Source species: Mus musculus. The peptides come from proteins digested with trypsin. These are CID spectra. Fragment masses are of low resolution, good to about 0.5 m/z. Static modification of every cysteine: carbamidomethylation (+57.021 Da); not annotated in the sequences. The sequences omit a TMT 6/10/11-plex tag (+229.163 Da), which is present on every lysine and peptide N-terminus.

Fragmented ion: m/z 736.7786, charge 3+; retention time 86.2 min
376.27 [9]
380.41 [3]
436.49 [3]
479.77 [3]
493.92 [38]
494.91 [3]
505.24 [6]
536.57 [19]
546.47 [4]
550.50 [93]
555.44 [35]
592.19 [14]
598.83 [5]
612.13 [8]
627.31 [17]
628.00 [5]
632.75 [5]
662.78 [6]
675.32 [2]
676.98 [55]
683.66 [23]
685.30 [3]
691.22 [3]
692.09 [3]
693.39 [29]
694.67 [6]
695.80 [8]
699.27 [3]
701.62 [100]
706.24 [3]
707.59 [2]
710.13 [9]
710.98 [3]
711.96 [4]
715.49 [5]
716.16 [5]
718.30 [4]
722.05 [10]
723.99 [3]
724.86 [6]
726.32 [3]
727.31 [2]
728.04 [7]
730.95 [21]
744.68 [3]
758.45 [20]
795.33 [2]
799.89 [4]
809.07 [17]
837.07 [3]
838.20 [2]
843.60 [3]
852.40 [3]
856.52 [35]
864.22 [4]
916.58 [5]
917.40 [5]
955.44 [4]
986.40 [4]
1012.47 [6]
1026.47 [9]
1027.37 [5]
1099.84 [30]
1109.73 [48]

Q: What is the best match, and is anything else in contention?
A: KATLNLPGVYTSEK (99%)

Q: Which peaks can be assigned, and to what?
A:
m/z 376.27: y1
m/z 505.24: y2
m/z 592.19: y3
m/z 693.39: y4
m/z 856.52: y5
m/z 955.44: y6
m/z 1012.47: y7
m/z 1109.73: y8
m/z 555.44: y8^2
m/z 493.92: b5^2
m/z 1099.84: b6
m/z 550.50: b6^2
m/z 627.31: b8^2
m/z 676.98: b9^2
m/z 758.45: b10^2
m/z 809.07: b11^2
m/z 730.95: prec-18^3

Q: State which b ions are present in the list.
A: b5, b6, b8, b9, b10 and b11.

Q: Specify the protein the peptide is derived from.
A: Cytoplasmic phosphatidylinositol transfer protein 1 (Pitpnc1, Q8K4R4), residues 312 to 325.

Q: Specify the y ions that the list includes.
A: y1, y2, y3, y4, y5, y6, y7 and y8.

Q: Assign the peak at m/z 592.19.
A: The peak at m/z 592.19 is assigned to y3, which represents the last 3 residues (SEK), charge 1+.